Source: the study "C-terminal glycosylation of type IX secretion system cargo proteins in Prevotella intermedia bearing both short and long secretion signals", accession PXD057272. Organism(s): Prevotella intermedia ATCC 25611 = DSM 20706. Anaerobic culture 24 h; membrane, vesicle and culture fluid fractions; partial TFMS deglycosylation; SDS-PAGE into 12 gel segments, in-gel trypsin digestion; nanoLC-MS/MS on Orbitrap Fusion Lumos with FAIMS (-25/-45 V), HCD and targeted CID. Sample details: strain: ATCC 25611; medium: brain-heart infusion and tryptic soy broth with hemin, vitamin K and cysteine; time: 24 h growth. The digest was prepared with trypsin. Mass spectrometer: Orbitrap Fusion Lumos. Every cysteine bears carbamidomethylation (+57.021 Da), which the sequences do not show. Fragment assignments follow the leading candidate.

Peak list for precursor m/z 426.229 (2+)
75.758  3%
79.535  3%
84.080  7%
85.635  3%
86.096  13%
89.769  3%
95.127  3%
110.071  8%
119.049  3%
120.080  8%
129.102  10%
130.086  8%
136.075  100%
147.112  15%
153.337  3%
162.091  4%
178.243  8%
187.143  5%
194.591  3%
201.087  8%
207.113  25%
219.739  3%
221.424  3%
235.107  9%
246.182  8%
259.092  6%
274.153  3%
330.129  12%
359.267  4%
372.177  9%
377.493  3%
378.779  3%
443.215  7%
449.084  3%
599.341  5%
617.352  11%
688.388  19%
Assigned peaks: y1 at 147.112, y2 at 246.182, y3 at 359.267, y5 at 617.352, y6 at 688.388, b2 at 235.107, y1-H2O at 129.102, y1-NH3 at 130.086, y5-H2O at 599.341, a2 at 207.113, int AE at 201.087, int EE at 259.092, int AEE at 330.129, int EEL at 372.177, int AEEL at 443.215, imm K-NH3 at 84.080, imm L/I at 86.096, imm Y at 136.075
Hits:
1) YAEELVK (near certain)
Chemical formula: C39H62N8O13
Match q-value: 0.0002
Order not fixed by the main ion series: none